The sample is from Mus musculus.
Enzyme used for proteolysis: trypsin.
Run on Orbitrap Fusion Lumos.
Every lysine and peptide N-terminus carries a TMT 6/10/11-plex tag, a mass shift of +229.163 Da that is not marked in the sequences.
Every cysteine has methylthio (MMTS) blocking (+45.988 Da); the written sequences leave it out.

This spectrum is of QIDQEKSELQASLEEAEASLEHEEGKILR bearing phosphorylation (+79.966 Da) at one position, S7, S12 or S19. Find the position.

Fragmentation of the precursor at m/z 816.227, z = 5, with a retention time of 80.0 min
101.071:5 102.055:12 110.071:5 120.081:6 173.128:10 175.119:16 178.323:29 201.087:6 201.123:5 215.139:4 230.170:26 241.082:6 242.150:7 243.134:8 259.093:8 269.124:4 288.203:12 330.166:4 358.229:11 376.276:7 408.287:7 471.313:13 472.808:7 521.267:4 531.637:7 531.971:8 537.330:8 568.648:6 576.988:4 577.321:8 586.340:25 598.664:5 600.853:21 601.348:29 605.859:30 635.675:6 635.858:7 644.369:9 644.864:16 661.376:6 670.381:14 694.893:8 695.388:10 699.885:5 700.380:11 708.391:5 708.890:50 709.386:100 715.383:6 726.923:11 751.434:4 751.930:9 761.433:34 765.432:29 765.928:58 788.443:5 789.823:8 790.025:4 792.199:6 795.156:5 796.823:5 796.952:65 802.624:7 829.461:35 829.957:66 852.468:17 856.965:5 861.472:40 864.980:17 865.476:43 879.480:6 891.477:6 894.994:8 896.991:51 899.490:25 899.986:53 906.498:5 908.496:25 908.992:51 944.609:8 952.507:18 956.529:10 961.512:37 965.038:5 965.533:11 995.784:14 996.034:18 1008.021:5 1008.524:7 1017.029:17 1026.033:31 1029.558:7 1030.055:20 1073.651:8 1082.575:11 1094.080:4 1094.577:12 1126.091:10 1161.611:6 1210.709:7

b12 2+ at 908.496, b13 2+ at 965.038 and b14 2+ at 1029.558 can be explained by S19 but not by S12. S19 fits b8 2+ at 708.890, b9 2+ at 765.432 and b10 2+ at 829.461; the alternative, S7, fails to. The peptide is QIDQEKSELQASLEEAEAS[Phospho]LEHEEGKILR; the site is S19.

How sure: almost certain
Annotation: 829.957 = b10 2+ 13C | 796.952 = y12-H3PO4 2+ | 899.986 = b12-NH3 2+ | 908.992 = b12 2+ 13C | 896.991 = y14-H3PO4 2+ | 708.890 = b8 2+ | 861.472 = y13-H3PO4 2+ | 961.512 = y15-H3PO4 2+ | 829.461 = b10 2+ | 761.433 = y11-H3PO4 2+ | 1026.033 = y16-H3PO4 2+ | 605.859 = y8 2+ | 765.432 = b9 2+ | 230.170 = tag ion | 586.340 = b3 | 899.490 = b12-H2O 2+ | 908.496 = b12 2+ | 600.853 = b6 2+ | 864.980 = b11 2+ | 175.119 = y1 | 670.381 = y9 2+ | 471.313 = b2 | 102.055 = immonium E | 288.203 = y2 | 700.380 = b8-NH3 2+ | 1082.575 = y17-H3PO4 2+ | 726.923 = y10 2+ | 358.229 = b1 | 956.529 = b13-NH3 2+ | 1126.091 = y18-H3PO4 2+ | 173.128 = int(SL-CO) | 644.369 = b7 2+ | 537.330 = y7 2+ | 243.134 = int(EL) | 1073.651 = y7 | 259.093 = int(EE) | 944.609 = y6 | 635.858 = b7-NH3 2+ | 1210.709 = y8 | 472.808 = y6 2+ | 408.287 = y5 2+ | 1029.558 = b14 2+ | 242.150 = int(LQ) | 661.376 = y9-H2O 2+ | 241.082 = int(EE-H2O) | 201.087 = int(EA) | 1161.611 = y19-H3PO4 2+ | 110.071 = immonium H | 201.123 = int(SL) | 965.038 = b13 2+ | 699.885 = b8-H2O 2+ | 101.071 = immonium Q | 330.166 = int(SEL) | 215.139 = int(EL-CO) | 1094.080 = b15 2+